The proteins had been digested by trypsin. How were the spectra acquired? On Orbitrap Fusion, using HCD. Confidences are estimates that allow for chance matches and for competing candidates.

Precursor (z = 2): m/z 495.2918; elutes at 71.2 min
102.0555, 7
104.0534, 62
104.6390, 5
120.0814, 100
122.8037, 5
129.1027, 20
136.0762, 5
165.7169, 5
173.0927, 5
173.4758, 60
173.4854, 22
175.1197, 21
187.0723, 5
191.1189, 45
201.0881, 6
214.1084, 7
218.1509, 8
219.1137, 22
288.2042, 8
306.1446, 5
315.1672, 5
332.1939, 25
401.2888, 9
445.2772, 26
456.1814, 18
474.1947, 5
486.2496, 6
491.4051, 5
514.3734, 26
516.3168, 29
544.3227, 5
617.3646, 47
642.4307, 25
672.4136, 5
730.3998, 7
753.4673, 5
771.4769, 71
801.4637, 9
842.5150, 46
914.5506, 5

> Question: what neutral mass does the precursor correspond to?
Using (m/z − 1.00728) × 2, the mass is 988.569 Da.

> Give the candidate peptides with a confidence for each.
FAEQLLLR
Probability: 0.99
Close rivals: none found

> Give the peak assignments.
- 102.0555: Imm-E
- 120.0814: Imm-F
- 173.0927: internal AE-CO
- 175.1197: y_1
- 191.1189: a_2
- 201.0881: internal AE
- 219.1137: b_2
- 288.2042: y_2
- 401.2888: y_3
- 514.3734: y_4
- 642.4307: y_5
- 753.4673: y_6-H2O
- 771.4769: y_6
- 842.5150: y_7

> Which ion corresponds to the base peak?
m/z 120.0814 = Imm-F; the immonium ion of phenylalanine.

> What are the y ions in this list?
y1, y2, y3, y4, y5, y6 and y7.